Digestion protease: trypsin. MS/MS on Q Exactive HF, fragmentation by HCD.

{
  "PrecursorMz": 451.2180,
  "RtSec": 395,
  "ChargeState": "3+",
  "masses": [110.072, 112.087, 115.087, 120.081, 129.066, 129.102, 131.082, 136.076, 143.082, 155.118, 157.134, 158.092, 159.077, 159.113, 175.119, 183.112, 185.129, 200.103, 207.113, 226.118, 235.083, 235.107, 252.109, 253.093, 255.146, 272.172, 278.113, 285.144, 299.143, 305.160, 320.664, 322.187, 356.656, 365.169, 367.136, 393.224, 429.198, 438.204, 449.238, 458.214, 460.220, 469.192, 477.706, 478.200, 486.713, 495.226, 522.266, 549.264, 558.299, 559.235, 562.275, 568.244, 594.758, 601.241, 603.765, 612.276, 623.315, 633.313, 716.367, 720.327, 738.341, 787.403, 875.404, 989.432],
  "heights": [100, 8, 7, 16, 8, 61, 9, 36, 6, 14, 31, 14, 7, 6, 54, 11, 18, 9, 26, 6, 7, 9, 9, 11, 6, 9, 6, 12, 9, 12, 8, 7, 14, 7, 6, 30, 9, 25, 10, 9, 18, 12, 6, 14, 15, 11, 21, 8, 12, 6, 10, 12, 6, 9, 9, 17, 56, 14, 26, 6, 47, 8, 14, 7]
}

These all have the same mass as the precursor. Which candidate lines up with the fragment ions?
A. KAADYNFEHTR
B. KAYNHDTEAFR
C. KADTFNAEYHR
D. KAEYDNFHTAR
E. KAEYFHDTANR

KAYNHDTEAFR, listed as B. Per candidate, the matched b and y ions number 4 for A, 11 for B, 2 for C, 2 for D and 2 for E.

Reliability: firm
Fragment assignments: 175.119 -> y(1), 322.187 -> y(2), 393.224 -> y(3), 522.266 -> y(4), 623.315 -> y(5), 738.341 -> y(6), 875.404 -> y(7), 438.204 -> y(7) 2+, 495.226 -> y(8) 2+, 612.276 -> y(10) 2+, 365.169 -> b(6) 2+, 158.092 -> y(1)-NH3, 305.160 -> y(2)-NH3, 720.327 -> y(6)-H2O, 429.198 -> y(7)-H2O 2+, 486.713 -> y(8)-NH3 2+, 568.244 -> y(9)-NH3 2+, 603.765 -> y(10)-NH3 2+, 183.112 -> b(2)-NH3, 460.220 -> b(4)-NH3, 299.143 -> b(5)-NH3 2+, 356.656 -> b(6)-NH3 2+, 207.113 -> AY-CO internal, 235.107 -> AY internal, 252.109 -> NH internal, 253.093 -> HD internal, 278.113 -> YN internal, 367.136 -> NHD internal, 110.072 -> imm(H), 112.087 -> imm(R-NH3), 120.081 -> imm(F), 136.076 -> imm(Y)